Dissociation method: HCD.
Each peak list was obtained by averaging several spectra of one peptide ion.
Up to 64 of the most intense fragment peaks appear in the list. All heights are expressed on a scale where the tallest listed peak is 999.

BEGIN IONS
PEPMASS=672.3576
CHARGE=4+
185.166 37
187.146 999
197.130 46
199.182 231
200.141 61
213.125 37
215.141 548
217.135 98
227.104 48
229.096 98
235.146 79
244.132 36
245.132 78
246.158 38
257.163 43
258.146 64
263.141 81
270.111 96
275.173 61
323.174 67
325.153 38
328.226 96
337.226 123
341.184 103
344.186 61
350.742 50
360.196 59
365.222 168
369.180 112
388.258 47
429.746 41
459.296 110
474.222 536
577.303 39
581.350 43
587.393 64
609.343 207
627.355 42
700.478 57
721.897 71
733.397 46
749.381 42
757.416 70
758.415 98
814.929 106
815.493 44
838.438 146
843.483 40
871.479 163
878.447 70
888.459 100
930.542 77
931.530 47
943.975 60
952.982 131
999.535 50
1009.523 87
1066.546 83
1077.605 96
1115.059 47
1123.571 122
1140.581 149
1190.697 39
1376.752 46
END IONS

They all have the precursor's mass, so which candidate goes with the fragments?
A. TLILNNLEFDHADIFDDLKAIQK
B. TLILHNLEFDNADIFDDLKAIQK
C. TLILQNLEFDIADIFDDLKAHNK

A

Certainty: almost certain, 99%
Peak assignments: 187.146 -> a2 | 197.130 -> b2-18 | 200.141 -> KA internal | 215.141 -> b2 | 229.096 -> NN internal | 257.163 -> y2-18 | 258.146 -> y2-17 | 275.173 -> y2 | 328.226 -> b3 | 350.742 -> y6^2 | 388.258 -> y3 | 459.296 -> y4 | 587.393 -> y5 | 700.478 -> y6 | 749.381 -> y19^3 | 757.416 -> y13^2 | 814.929 -> y14^2 | 888.459 -> y15^2 | 930.542 -> y8 | 931.530 -> y8 iso1 | 943.975 -> y16-18^2 | 952.982 -> y16^2 | 1009.523 -> y17^2 | 1066.546 -> y18^2 | 1077.605 -> y9 | 1115.059 -> y19-17^2 | 1123.571 -> y19^2 | 1190.697 -> y10 | 1376.752 -> y12